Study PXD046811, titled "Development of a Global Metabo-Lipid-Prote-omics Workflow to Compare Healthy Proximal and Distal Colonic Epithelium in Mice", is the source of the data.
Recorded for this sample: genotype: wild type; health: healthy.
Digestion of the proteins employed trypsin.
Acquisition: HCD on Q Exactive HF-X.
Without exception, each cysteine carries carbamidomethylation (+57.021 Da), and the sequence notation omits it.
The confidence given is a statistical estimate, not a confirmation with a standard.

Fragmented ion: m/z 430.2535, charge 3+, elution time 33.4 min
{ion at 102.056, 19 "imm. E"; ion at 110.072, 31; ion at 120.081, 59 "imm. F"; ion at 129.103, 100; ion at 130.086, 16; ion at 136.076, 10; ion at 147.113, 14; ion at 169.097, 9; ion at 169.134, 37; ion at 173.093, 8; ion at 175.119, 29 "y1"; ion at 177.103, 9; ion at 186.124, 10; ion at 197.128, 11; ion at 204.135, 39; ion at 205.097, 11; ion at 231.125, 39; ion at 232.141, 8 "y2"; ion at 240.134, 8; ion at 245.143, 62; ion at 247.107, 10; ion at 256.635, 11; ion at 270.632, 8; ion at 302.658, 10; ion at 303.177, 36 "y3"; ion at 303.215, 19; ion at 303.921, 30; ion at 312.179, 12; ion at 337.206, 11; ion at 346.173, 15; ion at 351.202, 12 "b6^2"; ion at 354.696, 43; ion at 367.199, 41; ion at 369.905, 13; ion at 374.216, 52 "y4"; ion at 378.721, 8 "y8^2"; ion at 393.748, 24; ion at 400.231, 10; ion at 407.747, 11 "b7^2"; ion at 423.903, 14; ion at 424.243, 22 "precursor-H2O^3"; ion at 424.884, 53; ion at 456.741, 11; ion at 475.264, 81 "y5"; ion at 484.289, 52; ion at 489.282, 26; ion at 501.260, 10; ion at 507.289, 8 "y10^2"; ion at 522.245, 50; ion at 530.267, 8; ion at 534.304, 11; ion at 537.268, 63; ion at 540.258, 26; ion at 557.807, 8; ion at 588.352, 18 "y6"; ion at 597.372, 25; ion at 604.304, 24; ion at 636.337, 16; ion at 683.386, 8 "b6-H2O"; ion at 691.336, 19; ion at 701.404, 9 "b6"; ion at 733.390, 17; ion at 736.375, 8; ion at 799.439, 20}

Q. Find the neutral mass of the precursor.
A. A neutral mass of 1287.739 Da follows from (m/z − 1.00728) × 3.

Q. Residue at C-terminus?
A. Arginine, R.

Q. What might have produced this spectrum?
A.
1) FKKEPALTAAGR [90%]

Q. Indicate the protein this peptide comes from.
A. Interferon regulatory factor 2-binding protein 2 (Irf2bp2, E9Q1P8), residues 307 to 318.

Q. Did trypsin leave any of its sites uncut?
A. No cut occurred after K2 and K3, so the count is 2.

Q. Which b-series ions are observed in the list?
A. b6 and b7.